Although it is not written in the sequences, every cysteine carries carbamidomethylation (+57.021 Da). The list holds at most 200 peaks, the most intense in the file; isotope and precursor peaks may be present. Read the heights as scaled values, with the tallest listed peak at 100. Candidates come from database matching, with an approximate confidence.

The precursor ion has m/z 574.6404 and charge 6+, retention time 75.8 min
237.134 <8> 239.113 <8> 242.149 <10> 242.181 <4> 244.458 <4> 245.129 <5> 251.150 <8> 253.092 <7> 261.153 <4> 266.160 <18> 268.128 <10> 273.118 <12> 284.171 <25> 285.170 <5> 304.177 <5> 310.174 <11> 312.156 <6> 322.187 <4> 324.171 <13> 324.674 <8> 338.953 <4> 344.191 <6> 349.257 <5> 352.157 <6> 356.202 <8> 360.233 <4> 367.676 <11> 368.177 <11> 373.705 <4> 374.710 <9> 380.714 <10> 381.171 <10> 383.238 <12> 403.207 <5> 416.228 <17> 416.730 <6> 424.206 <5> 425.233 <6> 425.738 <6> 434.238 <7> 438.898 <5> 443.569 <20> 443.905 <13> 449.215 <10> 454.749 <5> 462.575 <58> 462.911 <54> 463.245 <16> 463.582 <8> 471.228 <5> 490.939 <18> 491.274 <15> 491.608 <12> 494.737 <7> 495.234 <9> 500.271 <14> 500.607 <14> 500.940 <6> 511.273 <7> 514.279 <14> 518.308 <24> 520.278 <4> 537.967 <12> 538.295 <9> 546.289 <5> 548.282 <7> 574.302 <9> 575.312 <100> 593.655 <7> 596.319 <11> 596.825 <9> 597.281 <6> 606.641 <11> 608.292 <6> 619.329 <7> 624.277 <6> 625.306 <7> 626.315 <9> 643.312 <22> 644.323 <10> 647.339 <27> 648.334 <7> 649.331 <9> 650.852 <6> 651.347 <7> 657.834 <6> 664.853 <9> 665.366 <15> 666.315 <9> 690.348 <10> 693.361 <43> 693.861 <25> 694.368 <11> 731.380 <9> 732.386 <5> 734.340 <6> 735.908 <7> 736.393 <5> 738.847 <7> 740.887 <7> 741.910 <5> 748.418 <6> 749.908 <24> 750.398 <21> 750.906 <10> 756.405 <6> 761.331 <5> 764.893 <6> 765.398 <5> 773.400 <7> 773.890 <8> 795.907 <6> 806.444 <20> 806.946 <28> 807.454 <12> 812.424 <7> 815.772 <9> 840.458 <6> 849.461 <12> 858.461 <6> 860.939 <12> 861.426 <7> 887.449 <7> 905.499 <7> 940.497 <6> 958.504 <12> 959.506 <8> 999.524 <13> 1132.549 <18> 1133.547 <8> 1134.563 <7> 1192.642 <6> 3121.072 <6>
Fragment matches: 284.171 -> y2, 383.238 -> y3, 514.279 -> y4, 643.312 -> y5, 756.405 -> y6, 999.524 -> y9, 500.271 -> y9++, 356.202 -> b4, 647.339 -> b7, 324.171 -> b7++, 380.714 -> b8++, 511.273 -> b10++, 596.319 -> b12++, 664.853 -> b13++, 443.569 -> b13+++, 693.361 -> b14++, 462.575 -> b14+++, 749.908 -> b15++, 806.444 -> b16++, 537.967 -> b16+++, 665.366 -> b20+++, 266.160 -> y2-H2O, 625.306 -> y5-H2O, 764.893 -> y14-H2O++, 740.887 -> b15-H2O++, 940.497 -> b19-NH3++, 242.149 -> int(VAA), 312.156 -> int(PVD), 352.157 -> int(VDH), 368.177 -> int(MVH), 449.215 -> int(PVDH), 548.282 -> int(PVDHV), 324.674 -> b7++ isotope, 443.905 -> b13+++ isotope, 462.911 -> b14+++ isotope, 463.245 -> b14+++ 2nd isotope, 463.582 -> b14+++ 3rd isotope, 596.825 -> b12++ isotope, 693.861 -> b14++ isotope, 694.368 -> b14++ 2nd isotope, 765.398 -> y14-H2O++ isotope, 806.946 -> b16++ isotope, 807.454 -> b16++ 2nd isotope
Proposed sequence: AAGRPGHIFNLGHGILPSTPVDHVAATIEMVHK
ID confidence: 0.99
Modified residues: none
Formula: C154H244N46O42S
Monoisotopic mass: 3441.8092 Da
Precursor error: -3.0 ppm
Explained intensity: 45%
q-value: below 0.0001
Source protein: Uroporphyrinogen decarboxylase (hemE, A0A0K2G989)
Probably mixed in: HLAPVFTTLAPPDGWAHVGAVGAGHYVK, 5+, precursor 574.50. Ions: 251.150 -> b2, 322.187 -> b3, 518.308 -> b5, 731.380 -> y7, 958.504 -> y10

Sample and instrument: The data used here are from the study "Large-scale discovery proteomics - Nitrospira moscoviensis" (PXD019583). organism=Nitrospira moscoviensis. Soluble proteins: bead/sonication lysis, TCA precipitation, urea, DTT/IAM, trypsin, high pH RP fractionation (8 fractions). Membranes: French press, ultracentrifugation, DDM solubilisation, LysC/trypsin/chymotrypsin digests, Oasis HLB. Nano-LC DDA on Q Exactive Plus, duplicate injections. Peptides were generated by digestion with trypsin.